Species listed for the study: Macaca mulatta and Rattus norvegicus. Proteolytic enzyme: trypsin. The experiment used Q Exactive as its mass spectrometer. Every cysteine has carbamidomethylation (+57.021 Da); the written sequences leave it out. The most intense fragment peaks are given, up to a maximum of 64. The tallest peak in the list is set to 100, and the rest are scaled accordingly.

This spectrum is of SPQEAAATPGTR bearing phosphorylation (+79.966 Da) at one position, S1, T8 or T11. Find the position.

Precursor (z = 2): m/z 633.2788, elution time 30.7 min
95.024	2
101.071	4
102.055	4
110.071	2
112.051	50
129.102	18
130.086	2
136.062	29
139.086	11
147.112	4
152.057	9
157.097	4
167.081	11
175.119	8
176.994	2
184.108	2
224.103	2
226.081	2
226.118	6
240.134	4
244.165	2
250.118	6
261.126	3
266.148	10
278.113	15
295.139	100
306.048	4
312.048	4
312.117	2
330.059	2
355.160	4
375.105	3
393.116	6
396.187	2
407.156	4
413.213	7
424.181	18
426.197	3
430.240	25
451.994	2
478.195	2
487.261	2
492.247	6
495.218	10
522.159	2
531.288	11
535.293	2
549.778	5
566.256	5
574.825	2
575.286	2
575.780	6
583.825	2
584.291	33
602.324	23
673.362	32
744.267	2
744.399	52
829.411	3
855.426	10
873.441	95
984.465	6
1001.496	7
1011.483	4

Answer: S1 (S(ph)PQEAAATPGTR). y(7)+ at 673.362, y(8)+ at 744.399 and y(9)+ at 873.441 can be explained by S1 but not by T8. The assignment to S1 agrees with y(7)+ at 673.362, y(8)+ at 744.399 and y(9)+ at 873.441, while the assignment to T11 does not.

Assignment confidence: 99%
Identified fragments: 101.071 (immonium Q) | 102.055 (immonium E) | 167.081 (b(2)-H3PO4+) | 175.119 (y(1)+) | 226.118 (internal PQ) | 295.139 (b(3)-H3PO4+) | 355.160 (internal PQE) | 375.105 (b(3)-H2O+) | 393.116 (b(3)+) | 413.213 (y(4)-NH3+) | 424.181 (b(4)-H3PO4+) | 426.197 (internal PQEA) | 430.240 (y(4)+) | 492.247 (y(10)-H2O++) | 495.218 (b(5)-H3PO4+) | 522.159 (b(4)+) | 531.288 (y(5)+) | 549.778 (y(11)++) | 566.256 (b(6)-H3PO4+) | 584.291 (precursor-H3PO4++) | 602.324 (y(6)+) | 673.362 (y(7)+) | 744.399 (y(8)+) | 855.426 (y(9)-H2O+) | 873.441 (y(9)+) | 984.465 (y(10)-NH3+) | 1001.496 (y(10)+)